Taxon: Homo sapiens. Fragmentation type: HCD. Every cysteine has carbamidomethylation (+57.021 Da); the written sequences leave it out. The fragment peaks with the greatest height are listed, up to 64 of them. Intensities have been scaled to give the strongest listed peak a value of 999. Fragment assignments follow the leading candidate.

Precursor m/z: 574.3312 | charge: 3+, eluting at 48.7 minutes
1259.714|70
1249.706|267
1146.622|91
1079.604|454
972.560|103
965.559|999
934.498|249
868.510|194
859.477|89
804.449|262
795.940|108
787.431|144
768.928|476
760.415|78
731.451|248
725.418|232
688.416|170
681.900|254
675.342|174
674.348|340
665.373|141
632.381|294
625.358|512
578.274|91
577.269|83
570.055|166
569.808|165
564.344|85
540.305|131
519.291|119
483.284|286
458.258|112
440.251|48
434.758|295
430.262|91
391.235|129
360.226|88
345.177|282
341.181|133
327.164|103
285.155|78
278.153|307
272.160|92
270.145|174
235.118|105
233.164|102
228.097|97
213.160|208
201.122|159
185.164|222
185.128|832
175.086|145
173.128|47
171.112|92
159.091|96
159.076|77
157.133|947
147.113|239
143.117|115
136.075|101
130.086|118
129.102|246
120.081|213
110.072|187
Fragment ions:
m/z 110.07: imm H
m/z 129.10: y1-H2O
m/z 130.09: y1-NH3
m/z 143.12: int LG-CO
m/z 147.11: y1
m/z 157.13: a2
m/z 159.08: int AS
m/z 171.11: int LG
m/z 173.13: int SL-CO
m/z 185.13: b2
m/z 185.16: int VL-CO
m/z 201.12: int SL
m/z 213.16: int VL
m/z 235.12: int PH
m/z 272.16: b3
m/z 278.15: y2
m/z 285.16: int GIN
m/z 341.18: b4-H2O
m/z 345.18: int SSLG
m/z 391.24: y3
m/z 434.76: y7++
m/z 483.28: y8++
m/z 519.29: y4
m/z 540.31: y9++
m/z 625.36: y11++
m/z 632.38: y5
m/z 681.90: y12++
m/z 688.42: int PHVLQI
m/z 725.42: y13++
m/z 731.45: y6
m/z 760.42: y14-NH3++
m/z 768.93: y14++
m/z 795.94: y15-NH3++
m/z 804.45: y15++
m/z 868.51: y7
m/z 965.56: y8
m/z 1079.60: y9
m/z 1249.71: y11
Putative peptide: IASSLGINPHVLQIMK
Confidence in the match: very high, 99%
Calculated mass: 1719.9706 Da
Explained intensity: 75%
Cleavages seen: 14 of 15
Organism: Homo sapiens
Observed mass: 1719.972 Da